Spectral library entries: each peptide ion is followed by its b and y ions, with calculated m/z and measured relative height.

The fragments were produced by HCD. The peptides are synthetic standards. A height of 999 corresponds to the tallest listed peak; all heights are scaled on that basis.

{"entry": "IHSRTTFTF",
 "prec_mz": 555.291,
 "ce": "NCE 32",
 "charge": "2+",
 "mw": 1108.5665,
 "mz": [166.0863,251.1503,267.1339,298.1692,338.1823,348.6930,422.2272,472.7511,494.2834,498.7485,595.3311,696.3787,772.3988,843.4471,859.4308,944.4948,996.4897],
 "rel_int": [350,380,280,20,10,90,110,110,20,609,10,100,60,310,999,90,150],
 "annotation": ["y1","b2","y2","b5++","b3","b6++","b7++","b8++","b4","y8++","b5","b6","y6","b7","y7","b8","y8"]}

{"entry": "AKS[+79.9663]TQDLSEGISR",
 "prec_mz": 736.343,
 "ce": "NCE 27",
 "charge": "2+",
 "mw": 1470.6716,
 "mz": [200.1394,262.1510,367.1377,432.2565,561.2991,648.3311,700.8245,761.4152,824.3550,876.4421,1004.5007,1105.5483,1210.5352,1272.5468],
 "rel_int": [999,300,100,350,160,529,150,350,120,310,270,500,130,460],
 "annotation": ["b2","y2","b3","y4","y5","y6","y12++","y7","b7","y8","y9","y10","b11","y11"]}

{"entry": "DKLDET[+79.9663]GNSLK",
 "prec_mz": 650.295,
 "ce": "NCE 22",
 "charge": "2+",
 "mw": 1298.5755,
 "mz": [147.1128,244.1292,260.1969,347.2289,357.2133,472.2402,518.2933,592.7816,699.3073,782.2968,828.3499,943.3768,953.3612,1040.3932,1056.4609,1153.4773],
 "rel_int": [220,450,80,150,330,310,410,829,170,60,220,619,70,120,999,150],
 "annotation": ["y1","b2","y2","y3","b3","b4","y5","y10++","y6","b6","y7","y8","b8","b9","y9","b10"]}

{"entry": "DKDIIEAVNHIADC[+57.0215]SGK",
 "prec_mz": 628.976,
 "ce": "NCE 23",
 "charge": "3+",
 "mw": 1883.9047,
 "mz": [147.1128,204.1343,244.1292,291.1663,359.1561,444.2056,451.1969,472.2402,501.2271,550.7613,566.2239,568.2908,586.2798,624.8328,637.2610,650.8011,660.3513,707.3432,714.3668,717.8648,750.3451,763.8852,785.4039,821.3987,869.9069,884.4724,887.4040,998.5153,1001.4469,1171.5525],
 "rel_int": [80,30,240,20,180,170,110,200,110,50,20,300,180,190,370,300,80,679,60,90,160,360,70,999,20,30,60,60,70,20],
 "annotation": ["y1","y2","b2","y3","b3","y8++","y4","b4","y9++","y10++","y5","b10++","y11++","b11++","y6","y12++","b12++","y13++","b6","b13++","y7","y14++","b7","y15++","b16++","b8","y8","b9","y9","y11"]}

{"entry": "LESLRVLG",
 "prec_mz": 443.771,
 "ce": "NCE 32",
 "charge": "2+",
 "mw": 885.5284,
 "mz": [189.1234,243.1339,300.1792,330.1660,444.2929,557.3770,599.3511,644.4090,698.4196,773.4516],
 "rel_int": [20,130,10,20,50,70,50,999,60,410],
 "annotation": ["y2","b2","b5++","b3","y4","y5","b5","y6","b6","y7"]}

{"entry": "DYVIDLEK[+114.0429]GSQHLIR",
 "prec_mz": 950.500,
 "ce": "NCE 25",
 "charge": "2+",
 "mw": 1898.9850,
 "mz": [175.1190,279.0975,288.2030,378.1660,401.2871,491.2500,538.3460,591.3229,606.2770,647.8649,666.4045,705.3784,719.3610,753.4366,761.9205,810.4581,811.4547,848.4036,892.9863,1052.5959,1090.5415,1181.6385,1294.7227,1409.7495,1522.8336,1725.8806],
 "rel_int": [410,559,180,779,140,170,340,100,310,250,170,579,230,180,819,999,519,170,380,739,200,509,350,559,220,110],
 "annotation": ["y1","b2","y2","b3","y3","b4","y4","y9++","b5","y10++","y5","y11++","b6","y6","y12++","y7","y13++","b7","y14++","y8","b8","y9","y10","y11","y12","b14"]}

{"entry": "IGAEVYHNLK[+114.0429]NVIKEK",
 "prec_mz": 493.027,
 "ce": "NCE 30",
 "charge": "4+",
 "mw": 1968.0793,
 "mz": [147.1128,171.1128,242.1499,276.1554,404.2504,446.2614,470.2609,486.7955,500.6158,517.3344,533.6386,543.3375,565.3176,576.6528,600.3318,608.3318,616.4028,619.3390,620.3276,668.8884,726.8834,730.4457,750.4201,770.3832,799.9543,864.4756,884.4261,972.5837,1085.6677,1199.7107],
 "rel_int": [150,210,50,130,190,50,20,80,40,260,120,50,50,210,410,60,130,999,70,450,70,340,859,30,709,619,100,60,30,80],
 "annotation": ["y1","b2","b3","y2","y3","y10+++","b5","y7++","y11+++","y4","y12+++","y8++","b14+++","y13+++","y14+++","b15+++","y5","y15+++","b10++","y10++","b12++","y6","y11++","b7","y12++","y13++","b8","y7","y8","y9"]}

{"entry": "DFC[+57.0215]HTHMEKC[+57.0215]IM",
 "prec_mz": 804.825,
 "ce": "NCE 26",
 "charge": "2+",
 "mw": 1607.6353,
 "mz": [150.0583,263.1026,263.1424,423.1730,529.6946,551.2680,560.1922,593.7421,661.2399,673.7574,680.3106,730.2994,747.3115,798.2988,811.3511,929.3393,948.4100,1049.4576,1058.3818,1186.4768,1346.5074],
 "rel_int": [10,20,60,90,30,100,60,170,90,979,60,999,120,80,50,90,80,70,140,170,20],
 "annotation": ["y1","b2","y2","y3","b8++","y4","b4","b9++","b5","b10++","y5","b11++","y11++","b6","y6","b7","y7","y8","b8","b9","b10"]}

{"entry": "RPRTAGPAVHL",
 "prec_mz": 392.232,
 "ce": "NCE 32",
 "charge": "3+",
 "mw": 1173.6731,
 "mz": [132.1019,205.6348,254.1611,256.1586,268.6632,269.1608,320.1879,368.2292,368.7143,404.2328,439.2664,453.7670,509.7932,522.2965,536.3191,593.3406,807.4584,906.5268],
 "rel_int": [40,20,10,10,20,250,50,40,70,999,10,769,20,80,10,10,130,30],
 "annotation": ["y1","b3++","b2","b4++","y5++","y2","b6++","y3","b7++","b8++","y4","b9++","y10++","b10++","y5","y6","b8","b9"]}

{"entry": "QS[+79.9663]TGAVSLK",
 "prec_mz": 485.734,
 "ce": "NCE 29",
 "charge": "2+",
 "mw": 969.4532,
 "mz": [147.1128,260.1969,296.0642,338.2054,347.2289,446.2973,517.3344,525.1705,574.3559,675.4036,842.4019],
 "rel_int": [490,270,60,30,999,569,270,10,769,200,60],
 "annotation": ["y1","y2","b2","y7++","y3","y4","y5","b5","y6","y7","y8"]}